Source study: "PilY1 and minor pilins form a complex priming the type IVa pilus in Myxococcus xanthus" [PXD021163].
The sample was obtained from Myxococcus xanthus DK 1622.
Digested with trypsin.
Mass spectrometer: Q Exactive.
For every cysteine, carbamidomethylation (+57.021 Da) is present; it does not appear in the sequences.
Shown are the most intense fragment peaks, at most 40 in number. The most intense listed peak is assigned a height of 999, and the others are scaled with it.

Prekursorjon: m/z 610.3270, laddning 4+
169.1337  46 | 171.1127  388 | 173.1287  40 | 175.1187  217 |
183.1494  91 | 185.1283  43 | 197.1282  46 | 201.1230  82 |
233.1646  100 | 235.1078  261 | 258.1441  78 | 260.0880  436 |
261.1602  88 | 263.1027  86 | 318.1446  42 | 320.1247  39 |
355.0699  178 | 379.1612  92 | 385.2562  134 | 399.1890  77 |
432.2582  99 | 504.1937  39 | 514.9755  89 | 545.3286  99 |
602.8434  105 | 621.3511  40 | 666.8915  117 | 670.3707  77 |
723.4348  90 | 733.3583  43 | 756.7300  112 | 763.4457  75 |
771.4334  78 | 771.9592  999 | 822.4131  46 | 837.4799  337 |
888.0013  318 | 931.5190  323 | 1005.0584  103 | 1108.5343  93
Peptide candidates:
#1 GLSGDFSTMPLKDLVVYLGNRR (very high)
Calculated mass: 2437.2788 Da
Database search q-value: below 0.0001
From protein: PatA-like N-terminal domain-containing protein (MXAN_3211, Q1D7G1)
Measured neutral mass: 2437.279 Da
Interpreted peaks:
- 171.1127: b2
- 173.1287: int LS-CO
- 175.1187: y1
- 201.1230: int LS
- 235.1078: int FS
- 258.1441: b3
- 260.0880: int SGD
- 263.1027: int DF
- 320.1247: int GDF
- 514.9755: y13³⁺
- 545.3286: y9²⁺
- 602.8434: y10²⁺
- 621.3511: y16³⁺
- 666.8915: y11²⁺
- 670.3707: y17³⁺
- 723.4348: y12²⁺
- 756.7300: y20³⁺
- 763.4457: y13-NH3²⁺
- 771.9592: y13²⁺
- 822.4131: b16-NH3²⁺
- 837.4799: y14²⁺
- 888.0013: y15²⁺
- 931.5190: y16²⁺
- 1005.0584: y17²⁺